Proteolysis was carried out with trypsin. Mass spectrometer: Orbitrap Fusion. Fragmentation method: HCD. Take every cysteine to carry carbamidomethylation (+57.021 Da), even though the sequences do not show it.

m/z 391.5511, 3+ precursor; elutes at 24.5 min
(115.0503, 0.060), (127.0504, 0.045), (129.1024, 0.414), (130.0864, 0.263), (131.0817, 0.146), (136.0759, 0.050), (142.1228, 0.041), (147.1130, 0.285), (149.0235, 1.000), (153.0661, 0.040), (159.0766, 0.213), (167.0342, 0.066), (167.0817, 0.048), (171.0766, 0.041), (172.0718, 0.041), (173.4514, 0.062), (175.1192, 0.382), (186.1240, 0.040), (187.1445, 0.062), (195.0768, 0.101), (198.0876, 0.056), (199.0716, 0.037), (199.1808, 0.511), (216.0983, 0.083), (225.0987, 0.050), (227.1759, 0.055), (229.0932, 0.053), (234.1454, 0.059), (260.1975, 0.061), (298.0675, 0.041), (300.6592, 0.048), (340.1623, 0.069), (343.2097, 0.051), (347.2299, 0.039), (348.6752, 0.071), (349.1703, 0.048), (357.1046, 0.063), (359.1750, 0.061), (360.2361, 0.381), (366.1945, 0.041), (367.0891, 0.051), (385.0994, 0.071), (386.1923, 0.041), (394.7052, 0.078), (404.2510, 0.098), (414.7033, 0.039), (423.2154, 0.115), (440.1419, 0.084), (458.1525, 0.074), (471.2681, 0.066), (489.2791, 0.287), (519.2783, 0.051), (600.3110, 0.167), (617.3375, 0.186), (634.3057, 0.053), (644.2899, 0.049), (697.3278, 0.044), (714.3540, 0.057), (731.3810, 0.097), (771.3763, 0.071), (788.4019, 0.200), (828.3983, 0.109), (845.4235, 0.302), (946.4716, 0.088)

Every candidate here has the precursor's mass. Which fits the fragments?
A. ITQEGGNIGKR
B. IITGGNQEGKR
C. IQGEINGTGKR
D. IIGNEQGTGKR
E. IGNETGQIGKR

Answer: B
In terms of matched b and y ions, the counts are 2 for A, 12 for B, 2 for C, 4 for D and 2 for E.

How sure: very high, 99%
Ions assigned:
199.1808,a2
175.1192,y1
360.2361,y3
845.4235,y8
489.2791,y4
159.0766,TG internal
788.4019,y7
617.3375,y5
600.3110,y5-NH3
131.0817,TG-CO internal
423.2154,y8++
828.3983,y8-NH3
731.3810,y6
946.4716,y9
216.0983,TGG internal
394.7052,y7++
771.3763,y7-NH3
471.2681,y4-H2O
115.0503,GG internal
714.3540,y6-NH3
198.0876,TGG-H2O internal
227.1759,b2
229.0932,GGN internal
343.2097,y3-NH3
300.6592,y5-NH3++
172.0718,GN internal
386.1923,y7-NH3++
366.1945,y6++
186.1240,GK internal
414.7033,y8-NH3++
Probably mixed in: M[Oxidation]DDGSIK, 2+, precursor 391.17. Ions: y1 147.1130, y2 260.1975, y3 347.2299, y4 404.2510, y5 519.2783, y6 634.3057